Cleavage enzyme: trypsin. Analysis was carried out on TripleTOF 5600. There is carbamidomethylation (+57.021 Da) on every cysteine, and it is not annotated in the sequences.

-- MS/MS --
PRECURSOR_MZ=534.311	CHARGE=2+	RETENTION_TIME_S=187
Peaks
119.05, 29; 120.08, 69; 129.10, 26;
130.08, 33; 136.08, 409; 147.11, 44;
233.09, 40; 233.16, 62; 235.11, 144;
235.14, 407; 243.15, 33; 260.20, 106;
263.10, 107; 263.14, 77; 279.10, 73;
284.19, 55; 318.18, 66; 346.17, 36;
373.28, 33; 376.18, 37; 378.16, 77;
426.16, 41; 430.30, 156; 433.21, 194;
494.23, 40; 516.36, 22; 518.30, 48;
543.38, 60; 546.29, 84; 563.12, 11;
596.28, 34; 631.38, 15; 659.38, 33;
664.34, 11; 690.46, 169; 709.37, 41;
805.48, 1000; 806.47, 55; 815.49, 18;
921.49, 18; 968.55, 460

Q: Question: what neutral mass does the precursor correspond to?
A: Multiplying (m/z − 1.00728) by 2 gives a neutral mass of 1066.607 Da.

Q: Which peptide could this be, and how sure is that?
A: VYDFIGLLK [very strong, 99%]

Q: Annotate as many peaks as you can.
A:
* 120.08 = F immonium
* 129.10 = y1-18
* 130.08 = y1-17
* 136.08 = Y immonium
* 147.11 = y1
* 235.14 = a2
* 260.20 = y2
* 263.10 = int(DF)
* 263.14 = b2
* 279.10 = int(YD)
* 318.18 = int(FIG)
* 373.28 = y3
* 378.16 = b3
* 430.30 = y4
* 433.21 = int(DFIG)
* 543.38 = y5
* 690.46 = y6
* 805.48 = y7
* 968.55 = y8